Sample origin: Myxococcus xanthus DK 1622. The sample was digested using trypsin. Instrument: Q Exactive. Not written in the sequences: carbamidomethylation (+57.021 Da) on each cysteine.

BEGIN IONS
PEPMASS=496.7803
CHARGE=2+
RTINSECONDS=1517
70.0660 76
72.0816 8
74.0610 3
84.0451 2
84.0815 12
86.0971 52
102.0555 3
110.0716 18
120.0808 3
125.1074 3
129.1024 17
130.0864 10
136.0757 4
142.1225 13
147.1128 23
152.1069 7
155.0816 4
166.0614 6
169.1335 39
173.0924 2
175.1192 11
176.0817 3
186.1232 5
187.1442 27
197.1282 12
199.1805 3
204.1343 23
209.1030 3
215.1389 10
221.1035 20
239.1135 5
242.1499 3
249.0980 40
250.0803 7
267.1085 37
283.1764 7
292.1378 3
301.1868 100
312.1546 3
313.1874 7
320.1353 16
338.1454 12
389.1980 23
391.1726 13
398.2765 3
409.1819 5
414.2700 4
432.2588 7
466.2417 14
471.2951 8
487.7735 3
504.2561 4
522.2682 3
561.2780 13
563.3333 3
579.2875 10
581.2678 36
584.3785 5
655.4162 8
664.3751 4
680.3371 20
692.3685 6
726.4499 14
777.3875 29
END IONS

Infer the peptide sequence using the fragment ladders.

Since the precursor at m/z 496.7803 has charge 2+, its neutral mass is 991.546 Da.

The y ions, taken from the C-terminus, build up from water plus a proton (19.018):
y1 147.1128: +128.0950 = K
y2 204.1343: +57.0215 = G
y3 301.1868: +97.0525 = P
y4 414.2700: +113.0832 = L/I
y5 471.2951: +57.0251 = G
y6 584.3785: +113.0834 = L/I
y7 655.4162: +71.0377 = A
y8 726.4499: +71.0337 = A
From the last y ion to the whole peptide (MH+): 266.10 = a mass that would fit E + H

From a start of one proton (1.007), the b ions read from the N-terminal end:
b2 267.1085: +266.1012 = a mass that would fit E + H
b3 338.1454: +71.0369 = A
b4 409.1819: +71.0365 = A
b5 522.2682: +113.0863 = L/I
b6 579.2875: +57.0193 = G
b7 692.3685: +113.0810 = L/I
From the end of the b ladder to the whole peptide (MH+, less water): 282.17 = an unassigned stretch

That gives [266.1012 Da]AALGLPGK; these steps do not settle the rest. L stands for leucine or isoleucine, which have the same mass.

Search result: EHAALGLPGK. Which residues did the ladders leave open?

The gap of 266.1012 is EH, calculated 266.102.
Its calculated mass is 991.545 Da, and the precursor gives 991.546.

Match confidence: firm, 99%
Labelled peaks:
y3	301.1868
immonium P	70.0660
immonium L/I	86.0971
b2-H2O	249.0980
b2	267.1085
y1	147.1128
y2	204.1343
immonium H	110.0716
y1-H2O	129.1024
b3-H2O	320.1353
y8	726.4499
b4-H2O	391.1726
b6-H2O	561.2780
b3	338.1454
immonium K-NH3	84.0815
b6	579.2875
y1-NH3	130.0864
y7	655.4162
y5	471.2951
internal AALG	313.1874
y9++	432.2588
y3-H2O	283.1764
b7	692.3685
a2	239.1135
y6	584.3785
y2-H2O	186.1232
b4	409.1819
internal PG	155.0816
a7	664.3751
b5-H2O	504.2561
y4	414.2700
internal HA	209.1030
internal ALG	242.1499
a1	102.0555
precursor-H2O++	487.7735
b5	522.2682
immonium E-H2O	84.0451
Likely also present: LTPVDYQR, charge 2, m/z 496.26; its peaks: y1 175.1192, b2 215.1389, y3 466.2417, y4 581.2678, y5 680.3371, y6 777.3875